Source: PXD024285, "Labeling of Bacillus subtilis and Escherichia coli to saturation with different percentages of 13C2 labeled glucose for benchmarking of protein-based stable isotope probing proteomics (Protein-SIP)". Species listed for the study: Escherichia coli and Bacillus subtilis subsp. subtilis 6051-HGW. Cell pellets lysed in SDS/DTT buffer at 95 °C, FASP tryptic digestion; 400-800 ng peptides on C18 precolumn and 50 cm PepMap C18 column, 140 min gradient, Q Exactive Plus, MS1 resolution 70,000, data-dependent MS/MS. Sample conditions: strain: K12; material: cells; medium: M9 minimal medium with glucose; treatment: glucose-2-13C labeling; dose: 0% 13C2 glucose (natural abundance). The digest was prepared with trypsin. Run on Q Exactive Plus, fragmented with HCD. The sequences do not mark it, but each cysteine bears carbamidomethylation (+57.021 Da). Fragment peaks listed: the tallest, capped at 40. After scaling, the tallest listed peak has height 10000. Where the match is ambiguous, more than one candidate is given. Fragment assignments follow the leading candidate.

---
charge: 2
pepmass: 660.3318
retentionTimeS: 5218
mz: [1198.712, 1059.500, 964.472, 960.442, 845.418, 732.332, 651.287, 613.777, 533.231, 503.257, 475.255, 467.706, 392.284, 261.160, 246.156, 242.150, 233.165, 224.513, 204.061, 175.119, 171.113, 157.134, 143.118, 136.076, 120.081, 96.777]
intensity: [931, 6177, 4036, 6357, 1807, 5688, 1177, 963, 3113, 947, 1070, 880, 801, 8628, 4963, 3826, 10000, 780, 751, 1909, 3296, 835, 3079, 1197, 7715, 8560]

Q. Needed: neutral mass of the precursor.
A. A neutral mass of 1318.649 Da follows from (m/z − 1.00728) × 2.

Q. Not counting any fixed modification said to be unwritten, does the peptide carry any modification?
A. No, there is none to report.

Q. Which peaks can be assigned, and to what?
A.
mz,ion
175.12,y1
246.16,y2
533.23,y5
732.33,y7
845.42,y8
960.44,y9
1059.50,y10
261.16,b2
475.26,b4
233.17,a2
120.08,F immonium

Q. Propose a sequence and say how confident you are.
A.
  FLVDLAQGDDAR - 99%